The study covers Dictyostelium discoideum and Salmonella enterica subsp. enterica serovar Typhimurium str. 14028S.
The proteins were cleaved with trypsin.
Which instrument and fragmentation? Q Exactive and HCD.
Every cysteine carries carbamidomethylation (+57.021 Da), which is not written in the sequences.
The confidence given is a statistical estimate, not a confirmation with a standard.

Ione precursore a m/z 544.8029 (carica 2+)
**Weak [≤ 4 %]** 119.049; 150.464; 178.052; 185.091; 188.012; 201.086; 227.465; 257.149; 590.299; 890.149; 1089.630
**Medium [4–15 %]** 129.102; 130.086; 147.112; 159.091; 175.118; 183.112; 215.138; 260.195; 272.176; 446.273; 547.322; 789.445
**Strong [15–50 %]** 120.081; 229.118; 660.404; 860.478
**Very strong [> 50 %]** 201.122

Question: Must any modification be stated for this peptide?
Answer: Modifications to report: none.

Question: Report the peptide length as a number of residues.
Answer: The peptide is 9 residues long.

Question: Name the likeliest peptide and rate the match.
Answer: DLAEITWIK, 99%

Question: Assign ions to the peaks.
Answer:
y1 +K	147.112
y2 +I	260.195
y3 +W	446.273
y4 +T	547.322
y5 +I	660.404
y6 +E	789.445
y7 +A	860.478
b2 +DL	229.118
y1-H2O	129.102
y1-NH3	130.086
a2	201.122
internal AE	201.086
internal IT	215.138
Imm-W	159.091

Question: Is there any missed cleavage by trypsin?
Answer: None were missed.

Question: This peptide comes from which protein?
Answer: Leucine aminopeptidase (lkhA, P52922, Dictyostelium discoideum), residues 468 to 476.

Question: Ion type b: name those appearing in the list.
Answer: b2.